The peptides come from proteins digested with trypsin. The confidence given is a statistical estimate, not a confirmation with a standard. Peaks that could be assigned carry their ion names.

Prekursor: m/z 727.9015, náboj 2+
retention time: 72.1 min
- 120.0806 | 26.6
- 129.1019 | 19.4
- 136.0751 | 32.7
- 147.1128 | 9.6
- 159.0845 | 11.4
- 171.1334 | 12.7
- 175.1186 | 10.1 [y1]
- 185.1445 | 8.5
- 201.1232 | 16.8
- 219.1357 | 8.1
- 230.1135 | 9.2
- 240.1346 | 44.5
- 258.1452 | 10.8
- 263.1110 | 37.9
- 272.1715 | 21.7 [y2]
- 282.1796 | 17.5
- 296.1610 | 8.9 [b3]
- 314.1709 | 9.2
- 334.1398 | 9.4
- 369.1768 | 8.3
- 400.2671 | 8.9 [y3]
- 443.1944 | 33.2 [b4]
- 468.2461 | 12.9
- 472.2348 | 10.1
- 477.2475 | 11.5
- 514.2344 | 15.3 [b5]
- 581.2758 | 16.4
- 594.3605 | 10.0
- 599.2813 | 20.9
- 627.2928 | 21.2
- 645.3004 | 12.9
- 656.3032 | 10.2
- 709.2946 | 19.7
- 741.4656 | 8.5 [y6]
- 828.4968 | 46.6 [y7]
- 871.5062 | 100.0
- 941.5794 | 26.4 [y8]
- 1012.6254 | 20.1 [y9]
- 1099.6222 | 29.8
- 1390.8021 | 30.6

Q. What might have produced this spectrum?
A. [Gln->pyro-Glu]-QIAM[Oxidation]ALSDILKPR
Estimated confidence: 90%

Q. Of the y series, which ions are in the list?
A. y1, y2, y3, y6, y7, y8 and y9.